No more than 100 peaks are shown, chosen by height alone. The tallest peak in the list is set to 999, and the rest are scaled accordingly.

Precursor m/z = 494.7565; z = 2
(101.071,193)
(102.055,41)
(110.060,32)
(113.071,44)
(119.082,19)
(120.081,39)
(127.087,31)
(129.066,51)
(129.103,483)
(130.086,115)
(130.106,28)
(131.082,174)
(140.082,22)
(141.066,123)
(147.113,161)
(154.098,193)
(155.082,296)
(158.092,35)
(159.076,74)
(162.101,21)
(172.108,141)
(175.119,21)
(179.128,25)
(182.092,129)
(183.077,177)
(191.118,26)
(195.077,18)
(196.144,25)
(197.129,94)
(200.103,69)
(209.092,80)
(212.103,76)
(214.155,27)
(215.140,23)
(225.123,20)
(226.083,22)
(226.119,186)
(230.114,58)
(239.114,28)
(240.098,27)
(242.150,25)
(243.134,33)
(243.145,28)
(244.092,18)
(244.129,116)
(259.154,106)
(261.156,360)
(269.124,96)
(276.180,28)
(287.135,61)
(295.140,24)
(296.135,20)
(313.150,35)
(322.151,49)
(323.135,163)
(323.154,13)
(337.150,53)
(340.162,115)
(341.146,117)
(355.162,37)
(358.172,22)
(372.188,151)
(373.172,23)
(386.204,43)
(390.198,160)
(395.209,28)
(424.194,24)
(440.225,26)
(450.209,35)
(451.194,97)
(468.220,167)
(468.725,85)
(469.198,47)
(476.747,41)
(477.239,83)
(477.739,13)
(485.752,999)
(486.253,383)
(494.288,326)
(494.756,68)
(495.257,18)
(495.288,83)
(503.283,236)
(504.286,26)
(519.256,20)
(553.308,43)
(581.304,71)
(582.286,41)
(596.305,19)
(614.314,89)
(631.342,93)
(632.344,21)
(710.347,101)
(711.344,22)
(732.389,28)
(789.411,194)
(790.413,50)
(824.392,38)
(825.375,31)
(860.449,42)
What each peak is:
147.113	y1 +K
261.156	y2 +N
390.198	y3 +E
503.283	y4 +I
631.342	y5 +Q
732.389	y6 +T
789.411	y7 +G
395.209	y7++
860.449	y8 +A
200.103	b2 +QA
358.172	b4 +GT
129.103	y1-H2O
130.086	y1-NH3
243.145	y2-H2O
244.129	y2-NH3
372.188	y3-H2O
373.172	y3-NH3
614.314	y5-NH3
386.204	y7-H2O++
182.092	b2-H2O
183.077	b2-NH3
239.114	b3-H2O
240.098	b3-NH3
340.162	b4-H2O
341.146	b4-NH3
468.220	b5-H2O
581.304	b6-H2O
582.286	b6-NH3
710.347	b7-H2O
824.392	b8-H2O
825.375	b8-NH3
101.071	a1
172.108	a2
485.752	p-H2O++
494.756	p++
129.066	AG internal
131.082	GT-CO internal
141.066	GT-H2O internal
159.076	GT internal
212.103	TQ-H2O internal
214.155	QI-CO internal
215.140	IE-CO internal
225.123	IE-H2O internal
226.083	EN-H2O internal
230.114	TQ internal
242.150	QI internal
243.134	IE internal
244.092	EN internal
269.124	GTQ-H2O internal
287.135	GTQ internal
102.055	E immonium
130.106	y1-H2O isotope
486.253	p-H2O++ isotope
495.257	p++ isotope
504.286	y4 isotope
632.344	y5 isotope
711.344	b7-H2O isotope
790.413	y7 isotope
Candidate sequences:
  QAGTQIENK [very high]
Mods: none
Molecular formula: C40H69N13O16
Mass error: -0.1 ppm
Bonds covered: 8 of 8
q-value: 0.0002
Neutral mass: 987.498 Da

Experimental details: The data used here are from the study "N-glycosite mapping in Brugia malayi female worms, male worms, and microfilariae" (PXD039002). Taxon: Brugia malayi. Worm lysis in SDS/DTT, FASP trypsin digestion, optional Fbs1-GYR N-glycopeptide enrichment, PNGase F deglycosylation in 18O water; nanoLC C18 (Aurora 25 cm) 180 min gradient, Q Exactive, top-10 stepped-energy HCD, technical triplicates. Recorded for this sample: material: whole worms; time: adult female; treatment: PNGase F deglycosylation in 18O water; extract: total tryptic peptides (no enrichment). Protease for the digest: trypsin. Acquisition: HCD on Q Exactive.